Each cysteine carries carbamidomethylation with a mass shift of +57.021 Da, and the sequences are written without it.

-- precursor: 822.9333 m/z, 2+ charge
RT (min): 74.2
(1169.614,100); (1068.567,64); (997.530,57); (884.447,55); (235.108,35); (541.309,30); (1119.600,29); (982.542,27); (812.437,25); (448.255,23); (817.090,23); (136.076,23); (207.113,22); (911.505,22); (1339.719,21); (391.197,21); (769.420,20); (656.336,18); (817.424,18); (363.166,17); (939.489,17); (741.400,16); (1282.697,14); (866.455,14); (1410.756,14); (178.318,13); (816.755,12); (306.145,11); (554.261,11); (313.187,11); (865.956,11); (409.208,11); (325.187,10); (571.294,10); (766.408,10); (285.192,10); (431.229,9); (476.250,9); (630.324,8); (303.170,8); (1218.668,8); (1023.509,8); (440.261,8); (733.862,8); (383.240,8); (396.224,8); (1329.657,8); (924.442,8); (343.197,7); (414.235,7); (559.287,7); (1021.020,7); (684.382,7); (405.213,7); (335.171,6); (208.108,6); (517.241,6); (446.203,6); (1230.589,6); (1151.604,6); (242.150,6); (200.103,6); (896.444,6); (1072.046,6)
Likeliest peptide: YAAGLTALDIDTGHVK
Probability: 99%
PTMs: none
Calculated mass: 1643.8519 Da
Precursor mass error: +0.1 ppm
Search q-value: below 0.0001
Order taken from the database: H14-K16
Peaks accounted for: [(136.076, "Imm-Y"), (200.103, "int AAG"), (207.113, "a(2)+"), (235.108, "b(2)+"), (242.150, "int AGL"), (306.145, "b(3)+"), (313.187, "int AAGL"), (335.171, "a(4)+"), (343.197, "int AGLT"), (363.166, "b(4)+"), (383.240, "y(3)+"), (440.261, "y(4)+"), (448.255, "a(5)+"), (476.250, "b(5)+"), (541.309, "y(5)+"), (559.287, "b(6)-H2O+"), (630.324, "b(7)-H2O+"), (656.336, "y(6)+"), (741.400, "y(15)++"), (769.420, "y(7)+"), (884.447, "y(8)+"), (997.530, "y(9)+"), (1068.567, "y(10)+"), (1151.604, "y(11)-H2O+"), (1169.614, "y(11)+"), (1282.697, "y(12)+"), (1339.719, "y(13)+"), (1410.756, "y(14)+")]

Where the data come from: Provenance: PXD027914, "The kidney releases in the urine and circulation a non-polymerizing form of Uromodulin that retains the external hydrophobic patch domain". The sample: organism: Homo sapiens; method: Orbitrap Fusion Lumos, trypsin digest, EThcD. The digesting enzyme was trypsin. Fragmentation | HCD.